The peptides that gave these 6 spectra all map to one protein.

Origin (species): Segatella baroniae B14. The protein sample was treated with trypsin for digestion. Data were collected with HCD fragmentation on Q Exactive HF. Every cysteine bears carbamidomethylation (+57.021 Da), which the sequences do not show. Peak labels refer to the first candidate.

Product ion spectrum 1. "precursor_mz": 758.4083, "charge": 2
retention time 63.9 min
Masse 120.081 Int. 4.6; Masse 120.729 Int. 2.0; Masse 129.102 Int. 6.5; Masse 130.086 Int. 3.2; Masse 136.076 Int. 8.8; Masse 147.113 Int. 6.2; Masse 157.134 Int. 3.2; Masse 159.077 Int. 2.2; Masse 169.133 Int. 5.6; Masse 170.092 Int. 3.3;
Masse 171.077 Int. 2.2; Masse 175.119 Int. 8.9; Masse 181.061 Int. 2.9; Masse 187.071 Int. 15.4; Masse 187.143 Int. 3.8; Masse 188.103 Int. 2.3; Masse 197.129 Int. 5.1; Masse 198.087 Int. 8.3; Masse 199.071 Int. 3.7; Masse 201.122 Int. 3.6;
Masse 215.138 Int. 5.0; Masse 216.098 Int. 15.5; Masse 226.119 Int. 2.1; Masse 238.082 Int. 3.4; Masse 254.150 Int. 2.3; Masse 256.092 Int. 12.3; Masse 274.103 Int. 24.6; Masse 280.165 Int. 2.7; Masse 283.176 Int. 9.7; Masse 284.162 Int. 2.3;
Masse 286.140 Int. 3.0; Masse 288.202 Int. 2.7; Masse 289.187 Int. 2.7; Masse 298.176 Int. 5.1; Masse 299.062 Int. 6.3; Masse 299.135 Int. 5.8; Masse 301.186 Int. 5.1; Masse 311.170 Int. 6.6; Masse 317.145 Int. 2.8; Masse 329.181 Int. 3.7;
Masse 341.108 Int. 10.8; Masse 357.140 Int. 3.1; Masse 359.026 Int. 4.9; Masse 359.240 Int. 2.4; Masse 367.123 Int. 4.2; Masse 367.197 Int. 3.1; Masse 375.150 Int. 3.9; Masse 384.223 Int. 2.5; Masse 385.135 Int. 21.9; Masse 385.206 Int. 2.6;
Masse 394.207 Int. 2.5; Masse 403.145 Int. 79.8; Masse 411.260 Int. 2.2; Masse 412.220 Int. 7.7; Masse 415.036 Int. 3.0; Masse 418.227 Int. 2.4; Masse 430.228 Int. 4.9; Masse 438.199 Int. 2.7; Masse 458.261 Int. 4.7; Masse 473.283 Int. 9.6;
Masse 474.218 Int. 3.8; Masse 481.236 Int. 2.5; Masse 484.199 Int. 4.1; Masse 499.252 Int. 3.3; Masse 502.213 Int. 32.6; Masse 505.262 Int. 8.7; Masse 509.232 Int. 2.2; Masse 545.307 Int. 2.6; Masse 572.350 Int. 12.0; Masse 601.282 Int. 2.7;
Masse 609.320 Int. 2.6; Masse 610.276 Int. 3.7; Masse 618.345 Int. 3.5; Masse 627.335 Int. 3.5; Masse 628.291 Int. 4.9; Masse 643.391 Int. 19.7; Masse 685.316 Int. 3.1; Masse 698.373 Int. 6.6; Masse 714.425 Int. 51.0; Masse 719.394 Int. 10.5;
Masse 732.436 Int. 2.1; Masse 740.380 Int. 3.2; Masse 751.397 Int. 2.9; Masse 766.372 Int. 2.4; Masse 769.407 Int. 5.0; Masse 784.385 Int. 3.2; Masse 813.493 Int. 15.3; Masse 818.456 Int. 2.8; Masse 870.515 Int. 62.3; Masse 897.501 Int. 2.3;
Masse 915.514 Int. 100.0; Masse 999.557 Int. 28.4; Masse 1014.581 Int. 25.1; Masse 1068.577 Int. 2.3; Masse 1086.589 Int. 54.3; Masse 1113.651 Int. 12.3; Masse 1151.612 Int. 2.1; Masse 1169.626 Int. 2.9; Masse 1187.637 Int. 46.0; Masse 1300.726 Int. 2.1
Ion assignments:
  175.119 y1
  288.202 y2
  359.240 y3
  473.283 y4
  572.350 y5
  643.391 y6
  714.425 y7
  813.493 y8
  870.515 y9
  999.557 y10
  1086.589 y11
  1187.637 y12
  1300.726 y13
  216.098 b3
  329.181 b4
  430.228 b5
  1068.577 y11-H2O
  1169.626 y12-H2O
  198.087 b3-H2O
  311.170 b4-H2O
  412.220 b5-H2O
  499.252 b6-H2O
  628.291 b7-H2O
  685.316 b8-H2O
  784.385 b9-H2O
  188.103 a3
  301.186 a4
  256.092 SEG-H2O internal
  274.103 SEG internal
  286.140 EGV internal
  375.150 TSEG internal
Putative peptide: GGTLTSEGVAAVNALR
Posterior probability: 99%

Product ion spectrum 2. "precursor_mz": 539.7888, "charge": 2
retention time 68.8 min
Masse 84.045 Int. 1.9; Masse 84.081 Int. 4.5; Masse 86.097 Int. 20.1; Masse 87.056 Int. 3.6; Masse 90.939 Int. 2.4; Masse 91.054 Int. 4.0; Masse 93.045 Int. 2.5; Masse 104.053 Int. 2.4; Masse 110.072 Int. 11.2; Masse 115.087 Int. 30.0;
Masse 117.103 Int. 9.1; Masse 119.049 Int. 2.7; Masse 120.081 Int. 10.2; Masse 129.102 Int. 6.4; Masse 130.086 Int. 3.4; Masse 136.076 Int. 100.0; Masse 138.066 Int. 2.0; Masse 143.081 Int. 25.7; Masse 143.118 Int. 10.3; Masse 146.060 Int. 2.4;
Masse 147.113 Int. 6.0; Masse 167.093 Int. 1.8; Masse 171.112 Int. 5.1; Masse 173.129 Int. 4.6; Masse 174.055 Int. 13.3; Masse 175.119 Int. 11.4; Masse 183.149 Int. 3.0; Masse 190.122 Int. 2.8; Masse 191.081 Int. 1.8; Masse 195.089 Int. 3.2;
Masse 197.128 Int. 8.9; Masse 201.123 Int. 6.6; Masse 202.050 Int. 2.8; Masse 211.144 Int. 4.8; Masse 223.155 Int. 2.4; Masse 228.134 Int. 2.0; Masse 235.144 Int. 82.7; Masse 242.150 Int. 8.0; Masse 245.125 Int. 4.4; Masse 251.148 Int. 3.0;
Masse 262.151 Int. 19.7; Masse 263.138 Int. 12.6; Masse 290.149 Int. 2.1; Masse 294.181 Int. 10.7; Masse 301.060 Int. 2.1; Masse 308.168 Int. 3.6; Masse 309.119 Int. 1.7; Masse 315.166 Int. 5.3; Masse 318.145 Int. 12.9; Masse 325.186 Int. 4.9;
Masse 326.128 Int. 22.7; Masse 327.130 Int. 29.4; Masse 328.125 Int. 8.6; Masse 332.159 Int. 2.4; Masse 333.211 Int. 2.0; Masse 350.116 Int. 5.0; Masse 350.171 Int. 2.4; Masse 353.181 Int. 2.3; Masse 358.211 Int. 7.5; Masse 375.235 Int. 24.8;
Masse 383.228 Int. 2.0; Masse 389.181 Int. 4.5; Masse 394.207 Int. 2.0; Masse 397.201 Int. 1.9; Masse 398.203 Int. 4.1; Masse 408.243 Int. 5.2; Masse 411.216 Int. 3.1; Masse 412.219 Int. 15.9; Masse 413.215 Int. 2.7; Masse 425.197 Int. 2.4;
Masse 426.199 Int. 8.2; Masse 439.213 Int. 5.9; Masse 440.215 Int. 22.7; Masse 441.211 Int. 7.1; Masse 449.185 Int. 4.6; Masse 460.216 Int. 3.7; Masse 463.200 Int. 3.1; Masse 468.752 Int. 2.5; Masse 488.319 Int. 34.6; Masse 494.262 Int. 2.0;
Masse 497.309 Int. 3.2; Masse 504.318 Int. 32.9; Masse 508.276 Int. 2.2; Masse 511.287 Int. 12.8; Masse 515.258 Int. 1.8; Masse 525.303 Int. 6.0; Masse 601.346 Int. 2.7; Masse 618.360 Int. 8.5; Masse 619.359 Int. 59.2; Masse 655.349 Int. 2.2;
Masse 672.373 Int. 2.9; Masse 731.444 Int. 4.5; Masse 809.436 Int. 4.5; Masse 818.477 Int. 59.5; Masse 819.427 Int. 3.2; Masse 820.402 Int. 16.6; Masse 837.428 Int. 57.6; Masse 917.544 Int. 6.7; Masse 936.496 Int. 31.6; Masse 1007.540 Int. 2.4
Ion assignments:
  175.119 y1
  262.151 y2
  375.235 y3
  488.319 y4
  619.359 y5
  837.428 y6
  936.496 y7
  468.752 y7²⁺
  1007.540 y8
  143.081 b2
  242.150 b3
  460.216 b4
  245.125 y2-NH3
  358.211 y3-NH3
  601.346 y5-H2O
  820.402 y6-NH3
  115.087 a2
  389.181 AVW(diox) internal
  449.185 VW(diox)M internal
  463.200 W(diox)ML internal
  86.097 immonium L/I
  104.053 immonium M
Putative peptide: AAVW(diox)MLLSR
Posterior probability: 90%

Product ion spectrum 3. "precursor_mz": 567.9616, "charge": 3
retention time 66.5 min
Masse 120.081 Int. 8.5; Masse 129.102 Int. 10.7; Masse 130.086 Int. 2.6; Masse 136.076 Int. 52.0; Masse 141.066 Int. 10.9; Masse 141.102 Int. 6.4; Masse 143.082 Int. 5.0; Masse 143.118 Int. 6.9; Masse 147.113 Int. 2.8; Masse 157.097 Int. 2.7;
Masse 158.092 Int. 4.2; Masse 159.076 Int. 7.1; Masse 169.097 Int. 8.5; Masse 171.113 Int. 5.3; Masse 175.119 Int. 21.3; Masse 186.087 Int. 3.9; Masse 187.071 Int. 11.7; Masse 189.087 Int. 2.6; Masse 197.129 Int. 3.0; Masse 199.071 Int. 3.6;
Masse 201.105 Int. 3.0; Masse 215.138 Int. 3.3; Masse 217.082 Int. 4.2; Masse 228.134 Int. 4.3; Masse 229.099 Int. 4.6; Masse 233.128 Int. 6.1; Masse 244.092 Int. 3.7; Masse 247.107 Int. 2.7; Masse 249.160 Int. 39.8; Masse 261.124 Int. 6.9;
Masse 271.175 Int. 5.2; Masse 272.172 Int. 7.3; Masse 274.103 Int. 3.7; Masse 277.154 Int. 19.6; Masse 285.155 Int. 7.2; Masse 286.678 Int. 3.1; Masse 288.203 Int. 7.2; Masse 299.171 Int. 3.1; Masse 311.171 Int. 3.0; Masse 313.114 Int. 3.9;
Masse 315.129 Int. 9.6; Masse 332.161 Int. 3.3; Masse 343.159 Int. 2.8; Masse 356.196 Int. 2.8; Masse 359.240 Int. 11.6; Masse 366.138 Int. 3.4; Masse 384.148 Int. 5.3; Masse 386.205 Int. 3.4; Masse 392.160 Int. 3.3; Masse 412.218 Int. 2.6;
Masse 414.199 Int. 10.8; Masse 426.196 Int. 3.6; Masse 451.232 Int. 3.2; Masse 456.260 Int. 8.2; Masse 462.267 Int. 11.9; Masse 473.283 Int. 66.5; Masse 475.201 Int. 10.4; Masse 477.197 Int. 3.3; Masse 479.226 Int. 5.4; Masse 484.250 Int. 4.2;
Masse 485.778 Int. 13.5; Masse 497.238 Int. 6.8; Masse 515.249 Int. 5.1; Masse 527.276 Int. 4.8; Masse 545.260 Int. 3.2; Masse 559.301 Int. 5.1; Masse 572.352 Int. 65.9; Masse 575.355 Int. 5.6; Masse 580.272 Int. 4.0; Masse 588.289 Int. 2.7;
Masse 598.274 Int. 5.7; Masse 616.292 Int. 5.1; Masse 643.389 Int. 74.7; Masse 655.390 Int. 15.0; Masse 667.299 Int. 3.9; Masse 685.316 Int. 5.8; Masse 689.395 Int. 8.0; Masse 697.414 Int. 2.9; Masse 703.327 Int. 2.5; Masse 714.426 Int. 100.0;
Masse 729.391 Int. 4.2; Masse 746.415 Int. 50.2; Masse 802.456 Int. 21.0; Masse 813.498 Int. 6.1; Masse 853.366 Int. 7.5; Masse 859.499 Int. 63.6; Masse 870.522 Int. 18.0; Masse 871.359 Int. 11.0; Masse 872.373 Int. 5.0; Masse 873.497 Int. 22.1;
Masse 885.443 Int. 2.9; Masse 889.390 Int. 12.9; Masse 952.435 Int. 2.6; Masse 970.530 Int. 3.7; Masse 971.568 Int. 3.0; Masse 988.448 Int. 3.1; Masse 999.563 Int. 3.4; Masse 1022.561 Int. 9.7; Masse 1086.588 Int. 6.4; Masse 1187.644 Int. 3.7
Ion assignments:
  175.119 y1
  288.203 y2
  359.240 y3
  473.283 y4
  572.352 y5
  286.678 y5²⁺
  643.389 y6
  714.426 y7
  813.498 y8
  870.522 y9
  999.563 y10
  1086.588 y11
  1187.644 y12
  187.071 b2
  244.092 b3
  515.249 b6
  616.292 b7
  703.327 b8
  889.390 b10
  158.092 y1-NH3
  271.175 y2-NH3
  456.260 y4-NH3
  384.148 b5-H2O
  497.238 b6-H2O
  685.316 b8-H2O
  159.076 a2
  129.102 GV-CO internal
  143.082 AA internal
  143.118 VA-CO internal
  157.097 GV internal
  171.113 VA internal
  186.087 NA internal
  189.087 TS internal
  197.129 TL-H2O internal
  199.071 SE-H2O internal
  215.138 TL internal
  217.082 SE internal
  228.134 GVA internal
  274.103 SEG internal
  285.155 AVN internal
  299.171 NAL internal
Putative peptide: AN(deam)GGTLTSEGVAAVNALR
Posterior probability: 98%

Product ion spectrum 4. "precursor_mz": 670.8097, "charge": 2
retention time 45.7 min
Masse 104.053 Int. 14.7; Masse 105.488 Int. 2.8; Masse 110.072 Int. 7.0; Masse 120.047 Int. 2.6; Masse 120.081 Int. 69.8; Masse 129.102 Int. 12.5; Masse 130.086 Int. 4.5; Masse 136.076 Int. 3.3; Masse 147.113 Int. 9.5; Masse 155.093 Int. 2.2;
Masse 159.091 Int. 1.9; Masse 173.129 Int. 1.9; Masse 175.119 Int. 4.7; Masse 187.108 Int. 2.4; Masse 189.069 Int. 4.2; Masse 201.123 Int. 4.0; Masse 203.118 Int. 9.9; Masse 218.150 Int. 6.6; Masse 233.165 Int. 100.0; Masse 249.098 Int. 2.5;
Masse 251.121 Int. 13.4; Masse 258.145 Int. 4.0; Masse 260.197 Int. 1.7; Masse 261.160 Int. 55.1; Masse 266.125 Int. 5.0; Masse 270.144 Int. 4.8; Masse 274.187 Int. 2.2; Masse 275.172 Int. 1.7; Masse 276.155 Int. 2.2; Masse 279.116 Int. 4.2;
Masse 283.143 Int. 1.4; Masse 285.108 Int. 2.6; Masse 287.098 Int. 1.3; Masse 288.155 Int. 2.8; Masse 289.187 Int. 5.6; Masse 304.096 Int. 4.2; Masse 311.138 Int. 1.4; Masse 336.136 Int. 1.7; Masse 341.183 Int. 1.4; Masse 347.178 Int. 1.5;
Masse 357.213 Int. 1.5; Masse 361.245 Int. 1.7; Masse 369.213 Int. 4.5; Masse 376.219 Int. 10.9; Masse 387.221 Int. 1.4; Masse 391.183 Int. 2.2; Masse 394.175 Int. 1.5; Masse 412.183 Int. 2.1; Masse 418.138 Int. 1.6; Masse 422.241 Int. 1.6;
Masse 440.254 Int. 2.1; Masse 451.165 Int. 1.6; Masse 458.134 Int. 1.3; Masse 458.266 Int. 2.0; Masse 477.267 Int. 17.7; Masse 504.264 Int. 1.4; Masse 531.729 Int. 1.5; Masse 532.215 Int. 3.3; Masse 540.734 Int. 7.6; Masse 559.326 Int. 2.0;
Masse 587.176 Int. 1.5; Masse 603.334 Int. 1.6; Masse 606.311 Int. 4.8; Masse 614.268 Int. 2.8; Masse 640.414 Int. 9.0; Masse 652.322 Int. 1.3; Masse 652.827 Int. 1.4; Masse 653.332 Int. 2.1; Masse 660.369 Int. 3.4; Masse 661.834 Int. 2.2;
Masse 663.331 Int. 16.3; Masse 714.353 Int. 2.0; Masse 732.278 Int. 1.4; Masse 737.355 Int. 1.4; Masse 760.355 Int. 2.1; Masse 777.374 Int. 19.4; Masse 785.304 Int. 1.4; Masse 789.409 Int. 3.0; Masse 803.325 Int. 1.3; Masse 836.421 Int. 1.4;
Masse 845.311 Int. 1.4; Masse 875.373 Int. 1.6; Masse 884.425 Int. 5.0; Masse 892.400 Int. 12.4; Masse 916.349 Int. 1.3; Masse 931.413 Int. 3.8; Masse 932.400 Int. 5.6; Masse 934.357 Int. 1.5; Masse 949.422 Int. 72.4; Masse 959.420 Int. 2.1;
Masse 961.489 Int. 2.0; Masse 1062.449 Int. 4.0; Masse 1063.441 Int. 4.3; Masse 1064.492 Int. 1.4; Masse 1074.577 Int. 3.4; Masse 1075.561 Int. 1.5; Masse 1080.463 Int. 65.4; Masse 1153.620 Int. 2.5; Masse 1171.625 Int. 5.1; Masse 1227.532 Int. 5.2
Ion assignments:
  147.113 y1
  218.150 y2
  289.187 y3
  376.219 y4
  477.267 y5
  606.311 y6
  663.331 y7
  777.374 y8
  892.400 y9
  949.422 y10
  1080.463 y11
  540.734 y11²⁺
  1227.532 y12
  614.268 y12²⁺
  261.160 b2
  129.102 y1-H2O
  130.086 y1-NH3
  201.123 y2-NH3
  875.373 y9-NH3
  931.413 y10-H2O
  932.400 y10-NH3
  1062.449 y11-H2O
  1063.441 y11-NH3
  531.729 y11-H2O²⁺
  233.165 a2
  189.069 MG internal
  251.121 FM-CO internal
  279.116 FM internal
  287.098 GDN internal
  304.096 MGD internal
  336.136 FMG internal
  418.138 MGDN internal
  451.165 FMGD internal
  104.053 immonium M
  120.081 immonium F
Putative peptide: LFMGDNGETSAAK
Posterior probability: 99%

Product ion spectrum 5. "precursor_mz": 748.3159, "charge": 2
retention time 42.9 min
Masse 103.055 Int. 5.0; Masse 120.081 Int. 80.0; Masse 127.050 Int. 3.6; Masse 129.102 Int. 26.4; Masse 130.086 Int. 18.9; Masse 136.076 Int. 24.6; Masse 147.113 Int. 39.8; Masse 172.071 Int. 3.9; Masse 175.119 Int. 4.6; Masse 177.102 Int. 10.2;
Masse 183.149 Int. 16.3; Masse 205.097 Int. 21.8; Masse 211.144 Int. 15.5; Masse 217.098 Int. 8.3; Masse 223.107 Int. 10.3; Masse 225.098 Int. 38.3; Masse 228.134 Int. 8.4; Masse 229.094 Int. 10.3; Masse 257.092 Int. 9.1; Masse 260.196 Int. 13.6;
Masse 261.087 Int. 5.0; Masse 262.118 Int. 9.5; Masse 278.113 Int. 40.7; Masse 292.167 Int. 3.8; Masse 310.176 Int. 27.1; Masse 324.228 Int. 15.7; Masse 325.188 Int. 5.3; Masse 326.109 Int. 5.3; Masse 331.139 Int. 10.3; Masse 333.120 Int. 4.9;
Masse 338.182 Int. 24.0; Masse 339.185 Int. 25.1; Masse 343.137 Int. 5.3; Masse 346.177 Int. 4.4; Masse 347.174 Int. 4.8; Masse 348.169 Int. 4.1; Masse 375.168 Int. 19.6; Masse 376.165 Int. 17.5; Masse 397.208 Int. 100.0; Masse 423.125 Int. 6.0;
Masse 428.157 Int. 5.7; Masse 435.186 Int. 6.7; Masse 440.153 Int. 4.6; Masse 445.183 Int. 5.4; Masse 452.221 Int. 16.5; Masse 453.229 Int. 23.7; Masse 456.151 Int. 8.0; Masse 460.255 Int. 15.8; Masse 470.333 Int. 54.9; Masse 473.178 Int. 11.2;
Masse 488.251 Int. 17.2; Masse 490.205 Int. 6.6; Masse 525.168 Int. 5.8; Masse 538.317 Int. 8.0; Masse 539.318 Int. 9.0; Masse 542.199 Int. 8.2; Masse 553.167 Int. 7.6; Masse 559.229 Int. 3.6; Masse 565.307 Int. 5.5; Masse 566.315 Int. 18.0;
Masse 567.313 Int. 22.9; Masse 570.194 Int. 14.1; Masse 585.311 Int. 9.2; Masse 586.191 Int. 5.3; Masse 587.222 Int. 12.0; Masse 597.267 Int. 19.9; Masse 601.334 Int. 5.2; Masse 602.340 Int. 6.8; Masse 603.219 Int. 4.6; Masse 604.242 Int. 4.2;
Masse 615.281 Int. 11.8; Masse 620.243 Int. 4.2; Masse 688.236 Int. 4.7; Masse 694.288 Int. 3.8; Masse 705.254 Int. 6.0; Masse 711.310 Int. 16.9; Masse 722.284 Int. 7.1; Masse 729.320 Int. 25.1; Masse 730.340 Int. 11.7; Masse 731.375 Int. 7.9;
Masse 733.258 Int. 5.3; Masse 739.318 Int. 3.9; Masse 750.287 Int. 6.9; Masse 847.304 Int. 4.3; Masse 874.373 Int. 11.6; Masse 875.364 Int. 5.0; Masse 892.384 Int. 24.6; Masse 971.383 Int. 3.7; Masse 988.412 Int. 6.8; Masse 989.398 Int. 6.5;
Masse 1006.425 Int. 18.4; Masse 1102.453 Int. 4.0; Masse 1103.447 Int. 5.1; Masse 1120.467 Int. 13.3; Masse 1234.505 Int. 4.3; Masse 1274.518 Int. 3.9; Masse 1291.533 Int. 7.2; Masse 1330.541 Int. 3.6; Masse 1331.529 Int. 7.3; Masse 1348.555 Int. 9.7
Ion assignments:
  147.113 y1
  310.176 y2
  397.208 y3
  615.281 y4
  729.320 y5
  892.384 y6
  1006.425 y7
  1120.467 y8
  1234.505 y9
  1291.533 y10
  1348.555 y11
  205.097 b2
  262.118 b3
  376.165 b4
  490.205 b5
  604.242 b6
  129.102 y1-H2O
  130.086 y1-NH3
  292.167 y2-H2O
  597.267 y4-H2O
  711.310 y5-H2O
  874.373 y6-H2O
  875.364 y6-NH3
  988.412 y7-H2O
  989.398 y7-NH3
  1102.453 y8-H2O
  1103.447 y8-NH3
  1274.518 y10-NH3
  1330.541 y11-H2O
  473.178 b5-NH3
  587.222 b6-NH3
  750.287 b7-NH3
  177.102 a2
  348.169 a4
  172.071 GN internal
  229.094 NN internal
  278.113 NY internal
  333.120 NW(diox) internal
  343.137 NNN internal
  120.081 immonium F
  136.076 immonium Y
Putative peptide: FGGNNNYNW(diox)SYK
Posterior probability: 90%

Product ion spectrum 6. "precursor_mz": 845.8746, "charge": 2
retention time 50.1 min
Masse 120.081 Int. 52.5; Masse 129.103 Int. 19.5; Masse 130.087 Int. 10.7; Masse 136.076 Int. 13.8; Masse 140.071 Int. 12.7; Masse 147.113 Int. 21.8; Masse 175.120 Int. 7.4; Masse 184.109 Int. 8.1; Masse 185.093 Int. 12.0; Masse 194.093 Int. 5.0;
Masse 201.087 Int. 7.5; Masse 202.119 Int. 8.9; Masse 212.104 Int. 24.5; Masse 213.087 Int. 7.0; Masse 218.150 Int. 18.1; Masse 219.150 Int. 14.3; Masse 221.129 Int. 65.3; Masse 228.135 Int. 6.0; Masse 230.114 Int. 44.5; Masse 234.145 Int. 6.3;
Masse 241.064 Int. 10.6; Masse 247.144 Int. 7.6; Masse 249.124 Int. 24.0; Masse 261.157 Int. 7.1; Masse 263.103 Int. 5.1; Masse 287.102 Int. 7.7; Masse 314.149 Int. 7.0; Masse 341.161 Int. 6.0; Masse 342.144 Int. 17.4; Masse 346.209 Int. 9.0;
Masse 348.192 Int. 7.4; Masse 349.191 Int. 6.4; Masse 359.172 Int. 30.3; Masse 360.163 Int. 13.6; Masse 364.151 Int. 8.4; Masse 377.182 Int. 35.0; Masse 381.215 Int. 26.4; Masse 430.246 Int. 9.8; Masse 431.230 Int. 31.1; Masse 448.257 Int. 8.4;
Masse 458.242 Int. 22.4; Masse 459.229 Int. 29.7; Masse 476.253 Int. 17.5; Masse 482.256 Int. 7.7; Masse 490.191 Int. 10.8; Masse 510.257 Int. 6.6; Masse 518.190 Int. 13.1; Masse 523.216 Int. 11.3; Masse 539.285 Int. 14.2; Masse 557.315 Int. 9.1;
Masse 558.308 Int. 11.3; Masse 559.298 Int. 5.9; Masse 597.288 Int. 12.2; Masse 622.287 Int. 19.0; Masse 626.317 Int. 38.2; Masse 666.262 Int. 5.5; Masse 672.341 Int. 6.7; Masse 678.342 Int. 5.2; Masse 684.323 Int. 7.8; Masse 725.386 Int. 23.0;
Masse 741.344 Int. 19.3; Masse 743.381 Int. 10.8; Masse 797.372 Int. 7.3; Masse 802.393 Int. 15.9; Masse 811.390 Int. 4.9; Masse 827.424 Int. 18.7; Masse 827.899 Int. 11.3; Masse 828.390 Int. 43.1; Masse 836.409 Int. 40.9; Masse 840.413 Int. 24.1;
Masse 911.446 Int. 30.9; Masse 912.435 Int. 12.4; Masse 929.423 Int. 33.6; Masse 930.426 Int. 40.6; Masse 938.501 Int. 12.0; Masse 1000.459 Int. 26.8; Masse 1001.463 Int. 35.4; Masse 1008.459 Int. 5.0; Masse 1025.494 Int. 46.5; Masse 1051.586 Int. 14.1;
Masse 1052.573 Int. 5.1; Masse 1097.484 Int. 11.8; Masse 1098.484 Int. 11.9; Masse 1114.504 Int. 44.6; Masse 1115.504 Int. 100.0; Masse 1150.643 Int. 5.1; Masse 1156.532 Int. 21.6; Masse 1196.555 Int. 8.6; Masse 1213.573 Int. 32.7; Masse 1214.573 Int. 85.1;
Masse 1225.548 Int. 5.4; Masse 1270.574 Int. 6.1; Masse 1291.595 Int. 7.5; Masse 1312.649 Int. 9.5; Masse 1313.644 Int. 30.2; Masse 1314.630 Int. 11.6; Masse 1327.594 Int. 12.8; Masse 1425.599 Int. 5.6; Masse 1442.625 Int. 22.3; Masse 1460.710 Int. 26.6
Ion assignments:
  147.113 y1
  218.150 y2
  381.215 y3
  482.256 y4
  539.285 y5
  626.317 y6
  725.386 y7
  840.413 y8
  911.446 y9
  1025.494 y10
  1156.532 y11
  1270.574 y12
  1327.594 y13
  1442.625 y14
  249.124 b2
  364.151 b3
  666.262 b6
  129.103 y1-H2O
  130.087 y1-NH3
  1008.459 y10-NH3
  1425.599 y14-NH3
  518.190 b5-NH3
  221.129 a2
  287.102 DGN internal
  120.081 immonium F
  136.076 immonium Y
Putative peptide: TFDGNMNADVSGTYAK
Posterior probability: 99%

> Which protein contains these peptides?
Outer membrane protein (PBR_0331, D8DXY2).

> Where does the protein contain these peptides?
AAVWMLLSR (217-225), LFMGDNGETSAAK (270-282), TFDGNMNADVSGTYAK (308-323), ANGGTLTSEGVAAVNALR (436-453), GGTLTSEGVAAVNALR (438-453), FGGNNNYNWSYK (493-504).

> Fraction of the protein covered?
13% of the sequence (68 out of 537 residues).